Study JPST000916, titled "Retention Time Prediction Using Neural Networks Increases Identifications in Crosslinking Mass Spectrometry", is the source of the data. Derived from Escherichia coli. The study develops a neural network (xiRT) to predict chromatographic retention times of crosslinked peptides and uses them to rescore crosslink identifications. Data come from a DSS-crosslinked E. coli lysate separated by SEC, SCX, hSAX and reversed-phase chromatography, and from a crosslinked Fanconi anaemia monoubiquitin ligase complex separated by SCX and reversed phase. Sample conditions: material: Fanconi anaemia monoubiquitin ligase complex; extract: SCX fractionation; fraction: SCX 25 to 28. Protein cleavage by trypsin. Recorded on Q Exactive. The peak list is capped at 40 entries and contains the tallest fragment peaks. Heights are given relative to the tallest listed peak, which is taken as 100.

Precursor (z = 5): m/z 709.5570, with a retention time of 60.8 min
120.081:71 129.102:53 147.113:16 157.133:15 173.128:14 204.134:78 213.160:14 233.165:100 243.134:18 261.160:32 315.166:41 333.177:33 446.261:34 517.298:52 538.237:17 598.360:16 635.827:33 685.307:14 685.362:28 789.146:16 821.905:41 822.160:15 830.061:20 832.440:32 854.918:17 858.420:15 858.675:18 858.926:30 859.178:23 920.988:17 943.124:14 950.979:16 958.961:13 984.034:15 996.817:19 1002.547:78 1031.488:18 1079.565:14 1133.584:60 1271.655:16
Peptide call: IFNTNHAFC[Carbamidomethyl]LETEKGAEIVVHMGIDTVALEGK
ID confidence: very likely, 90%
PTMs: carbamidomethylation on C9 | Precursor error: -1.5 ppm | Share of listed intensity explained: 69% | Backbone bonds with an ion: 13 of 31 | Protein match: PTS system N-acetylglucosamine-specific EIICBA component (nagE, P09323) | Organism: Escherichia coli
Assigned peaks:
120.08: imm(F)
129.10: y1-H2O
147.11: y1
204.13: y2
213.16: internal-IV
233.17: a2
243.13: internal-LE
261.16: b2
315.17: y3-H2O
333.18: y3
446.26: y4
517.30: y5
598.36: y6-H2O
635.83: y12++
685.36: y13++
832.44: y8
943.12: b25+++
984.03: y19++
1002.55: y10
1133.58: y11